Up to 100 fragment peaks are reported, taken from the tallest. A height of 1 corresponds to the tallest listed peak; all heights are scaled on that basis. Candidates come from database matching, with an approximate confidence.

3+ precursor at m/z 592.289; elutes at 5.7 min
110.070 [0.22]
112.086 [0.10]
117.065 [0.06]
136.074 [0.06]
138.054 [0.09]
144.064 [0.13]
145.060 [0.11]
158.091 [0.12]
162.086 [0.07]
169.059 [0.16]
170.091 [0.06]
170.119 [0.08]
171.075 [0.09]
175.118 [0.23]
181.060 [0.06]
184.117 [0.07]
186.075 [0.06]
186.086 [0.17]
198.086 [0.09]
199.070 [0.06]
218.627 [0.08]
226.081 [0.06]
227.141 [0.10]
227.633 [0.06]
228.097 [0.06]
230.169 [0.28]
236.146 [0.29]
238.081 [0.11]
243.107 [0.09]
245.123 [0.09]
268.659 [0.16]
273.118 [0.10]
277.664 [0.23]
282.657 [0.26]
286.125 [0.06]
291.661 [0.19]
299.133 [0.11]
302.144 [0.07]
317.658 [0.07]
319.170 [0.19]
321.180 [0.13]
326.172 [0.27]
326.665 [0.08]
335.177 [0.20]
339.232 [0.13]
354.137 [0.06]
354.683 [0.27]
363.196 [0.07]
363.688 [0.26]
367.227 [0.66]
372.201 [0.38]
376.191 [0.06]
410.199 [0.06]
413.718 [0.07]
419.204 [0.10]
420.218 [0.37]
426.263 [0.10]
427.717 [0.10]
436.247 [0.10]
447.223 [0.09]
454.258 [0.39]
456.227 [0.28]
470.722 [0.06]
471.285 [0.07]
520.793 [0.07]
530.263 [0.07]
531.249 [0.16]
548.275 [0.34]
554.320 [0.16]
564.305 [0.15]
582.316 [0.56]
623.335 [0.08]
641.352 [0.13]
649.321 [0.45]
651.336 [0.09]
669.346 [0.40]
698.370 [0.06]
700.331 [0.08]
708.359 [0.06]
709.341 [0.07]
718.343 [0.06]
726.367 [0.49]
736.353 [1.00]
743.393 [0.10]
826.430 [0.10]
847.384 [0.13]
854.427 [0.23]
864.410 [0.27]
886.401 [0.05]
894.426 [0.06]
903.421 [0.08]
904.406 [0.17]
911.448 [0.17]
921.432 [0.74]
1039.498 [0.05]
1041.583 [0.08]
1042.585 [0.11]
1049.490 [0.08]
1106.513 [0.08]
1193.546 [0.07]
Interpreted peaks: y7+ 736.353; y9+ 921.432; b1+ 367.227; b3+ 582.316; b5+ 726.367; y6+ 649.321; b4+ 669.346; b2+ 454.258; y4+ 420.218; y5+ 548.275; b7++ 456.227; tag ion 230.169; b5-H2O++ 354.683; y8+ 864.410; b4-H2O++ 326.172; b3-H2O++ 282.657; b5++ 363.688; y1+ 175.118; b6+ 854.427; imm. H 110.070; b4++ 335.177; y3+ 319.170; b3++ 291.661; y9-NH3+ 904.406; b7+ 911.448; int. GQ 186.086; y5-NH3+ 531.249; a3+ 554.320; b3-H2O+ 564.305; y8-NH3+ 847.384; a1+ 339.232; a4+ 641.352; y1-NH3+ 158.091; int. SG 145.060; b6++ 427.717; imm. R-NH3 112.086; a6+ 826.430; b2-H2O+ 436.247; int. QSG 273.118; b6-NH3++ 419.204; a2+ 426.263; b7-H2O++ 447.223; int. GQG 243.107; y2-NH3+ 245.123; b4-H2O+ 651.336; y11+ 1106.513; b4-NH3++ 326.665; y9-H2O+ 903.421; y10+ 1049.490; b2-H2O++ 218.627; y3-NH3+ 302.144; b5-NH3+ 709.341; y12+ 1193.546; b1++ 184.117; y5-H2O+ 530.263; a5+ 698.370; int. SG-CO 117.065; y7-H2O+ 718.343; b2++ 227.633; b7-NH3+ 894.426; b5-H2O+ 708.359; b8+ 1039.498
Ranked matches:
1. (tmt)-HSQSGQGQSTQTGSR (99%)
Chemical formula: C66[13C]4H116N25[15N]O28
Monoisotopic mass: 1773.8557 Da
Cleavages seen: 13 of 14
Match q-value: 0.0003
Measured neutral mass: 1773.845 Da

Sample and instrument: The enzyme used for digestion was trypsin. Fragmentation method: HCD.